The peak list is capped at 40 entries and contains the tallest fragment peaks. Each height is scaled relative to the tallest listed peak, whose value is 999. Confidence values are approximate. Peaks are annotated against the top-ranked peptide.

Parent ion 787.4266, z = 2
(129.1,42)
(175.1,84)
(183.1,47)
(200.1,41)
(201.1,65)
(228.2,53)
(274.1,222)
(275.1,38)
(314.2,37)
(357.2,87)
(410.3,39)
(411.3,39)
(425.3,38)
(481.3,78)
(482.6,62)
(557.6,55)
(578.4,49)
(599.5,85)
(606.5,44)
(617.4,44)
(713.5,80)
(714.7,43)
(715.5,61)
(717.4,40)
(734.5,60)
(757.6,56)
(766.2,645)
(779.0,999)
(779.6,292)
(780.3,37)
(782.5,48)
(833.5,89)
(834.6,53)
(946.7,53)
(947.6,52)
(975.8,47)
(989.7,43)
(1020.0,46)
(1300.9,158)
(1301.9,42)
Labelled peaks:
y2	274.1
b12	1300.9
y5	599.5
y1	175.1
a6	557.6
b9	975.8
y8	989.7
b12 iso1	1301.9
b1	200.1
Putative peptide: (+43.01)-RVGGATYQVPVEVR, probability 40%
Measured neutral mass: 1572.839 Da

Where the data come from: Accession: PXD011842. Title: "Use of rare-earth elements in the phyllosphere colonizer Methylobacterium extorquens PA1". Sample: Methylorubrum extorquens PA1. Sample conditions: strain: PA1; material: bacterial cells. Enzymatic digestion was performed using trypsin. The mass spectrometer used was Orbitrap Fusion, with HCD as the fragmentation method. MS2 resolution: low (0.5 m/z tolerance).